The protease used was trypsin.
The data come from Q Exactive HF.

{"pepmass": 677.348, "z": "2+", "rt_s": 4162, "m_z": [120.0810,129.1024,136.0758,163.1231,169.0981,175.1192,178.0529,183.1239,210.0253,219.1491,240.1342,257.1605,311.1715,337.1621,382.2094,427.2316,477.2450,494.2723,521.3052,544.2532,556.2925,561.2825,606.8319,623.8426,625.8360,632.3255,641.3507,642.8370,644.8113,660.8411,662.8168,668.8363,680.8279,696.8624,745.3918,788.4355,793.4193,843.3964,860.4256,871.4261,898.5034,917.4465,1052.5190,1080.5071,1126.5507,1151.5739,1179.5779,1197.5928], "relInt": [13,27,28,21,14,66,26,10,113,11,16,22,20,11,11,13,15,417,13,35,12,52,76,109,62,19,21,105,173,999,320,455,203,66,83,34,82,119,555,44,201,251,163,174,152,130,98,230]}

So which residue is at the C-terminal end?
Arginine [R].

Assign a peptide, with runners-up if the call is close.
RAFGEALDGYVR (confidence 0.99)

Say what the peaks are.
120.0810 is immonium F; 136.0758 is immonium Y; 175.1192 is y1; 257.1605 is y2-NH3; 477.2450 is y4-NH3; 494.2723 is y4; 544.2532 is b5-NH3; 561.2825 is b5; 668.8363 is p-NH3^2+; 745.3918 is b7; 793.4193 is y7; 843.3964 is b8-NH3; 860.4256 is b8; 917.4465 is b9; 1052.5190 is a10; 1080.5071 is b10; 1126.5507 is y10; 1179.5779 is b11; 1197.5928 is y11

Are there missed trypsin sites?
Missed cleavages: 1; C-terminal to R1.

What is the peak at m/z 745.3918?
The identity of the m/z 745.3918 peak is b7: the first 7 residues (RAFGEAL), charge 1+.

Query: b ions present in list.
b5, b7, b8, b9, b10 and b11.